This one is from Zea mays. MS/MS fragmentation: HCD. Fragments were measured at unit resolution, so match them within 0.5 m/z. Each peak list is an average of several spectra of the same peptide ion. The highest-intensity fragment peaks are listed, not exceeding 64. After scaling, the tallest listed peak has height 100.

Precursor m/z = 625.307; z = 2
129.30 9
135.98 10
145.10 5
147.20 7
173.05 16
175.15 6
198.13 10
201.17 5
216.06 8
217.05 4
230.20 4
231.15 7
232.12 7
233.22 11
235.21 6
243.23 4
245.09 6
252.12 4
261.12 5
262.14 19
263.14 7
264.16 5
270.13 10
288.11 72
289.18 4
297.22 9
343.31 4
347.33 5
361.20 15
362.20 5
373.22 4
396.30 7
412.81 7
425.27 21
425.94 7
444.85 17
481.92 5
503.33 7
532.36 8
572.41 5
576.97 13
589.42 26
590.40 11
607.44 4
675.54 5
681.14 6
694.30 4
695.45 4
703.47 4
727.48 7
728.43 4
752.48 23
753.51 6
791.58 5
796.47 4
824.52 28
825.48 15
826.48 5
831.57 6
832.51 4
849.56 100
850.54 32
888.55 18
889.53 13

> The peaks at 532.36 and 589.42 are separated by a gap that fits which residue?
Measured gap 57.06 versus residue mass 57.02: a match to glycine (G).

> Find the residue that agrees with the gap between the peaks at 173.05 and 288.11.
With a residue mass of 115.03, aspartate (D) matches the gap of 115.06.

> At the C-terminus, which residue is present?
Lysine [K].

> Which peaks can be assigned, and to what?
ion	m/z
a2	145.10
y1	147.20
b2	173.05
y2-NH3	243.23
b3-H2O	270.13
b3	288.11
y3	347.33
a4	373.22
y8²⁺	425.27
y9²⁺	481.92
y5	532.36
y6-NH3	572.41
y6	589.42
y6 13C	590.40
y7	752.48
y7 13C	753.51
y8-H2O	831.57
y8	849.56
y8 13C	850.54

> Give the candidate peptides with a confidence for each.
DGDLPYGGQSLK
Reliability: 0.99

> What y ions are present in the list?
y1, y3, y5, y6, y7, y8 and y9.

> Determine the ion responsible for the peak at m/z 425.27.
The ion at m/z 425.27 is y8²⁺, corresponding to the last 8 residues (PYGGQSLK), charge 2+.